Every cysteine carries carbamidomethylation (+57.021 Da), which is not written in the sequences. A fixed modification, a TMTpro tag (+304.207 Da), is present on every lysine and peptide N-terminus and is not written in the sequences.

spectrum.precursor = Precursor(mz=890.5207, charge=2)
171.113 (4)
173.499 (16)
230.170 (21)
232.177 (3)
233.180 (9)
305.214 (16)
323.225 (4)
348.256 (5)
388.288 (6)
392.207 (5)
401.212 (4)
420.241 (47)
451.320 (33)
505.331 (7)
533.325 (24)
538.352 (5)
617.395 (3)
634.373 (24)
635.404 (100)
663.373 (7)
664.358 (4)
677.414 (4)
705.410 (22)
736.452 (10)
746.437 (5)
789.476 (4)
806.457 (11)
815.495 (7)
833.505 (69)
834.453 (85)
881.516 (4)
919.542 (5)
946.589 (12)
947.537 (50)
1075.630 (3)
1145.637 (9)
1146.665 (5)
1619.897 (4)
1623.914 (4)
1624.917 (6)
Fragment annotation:
- y1 +K, 451.320
- y2 +S, 538.352
- y3 +P, 635.404
- y4 +T, 736.452
- y5 +P, 833.505
- y6 +L, 946.589
- y7 +E, 1075.630
- y8 +A, 1146.665
- b1 +D, 420.241
- b2 +I, 533.325
- b3 +T, 634.373
- b4 +A, 705.410
- b5 +E, 834.453
- b6 +L, 947.537
- b8 +PT, 1145.637
- y3-H2O, 617.395
- y5-H2O, 815.495
- a2, 505.331
- a4, 677.414
- a5, 806.457
- a6, 919.542
- p-H2O^2, 881.516
- cleaved tag, 305.214
Proposed peptide: DITAELPTPSK
Assignment confidence: 99%
Chemical formula: C67[13C]14H136N14[15N]4O25
Mass error: -0.4 ppm
Intensity explained: 84%
Bond coverage: 10 of 10
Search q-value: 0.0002
Observed mass: 1779.027 Da
Residues the ladder does not order: none

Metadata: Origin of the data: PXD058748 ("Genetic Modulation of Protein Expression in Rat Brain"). The sample analysed here came from Rattus norvegicus. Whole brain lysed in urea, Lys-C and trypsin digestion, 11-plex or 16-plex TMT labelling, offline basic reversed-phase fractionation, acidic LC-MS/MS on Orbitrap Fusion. Sample details: material: whole brain. The proteins were cleaved with trypsin. Data were collected with HCD fragmentation on Orbitrap Fusion.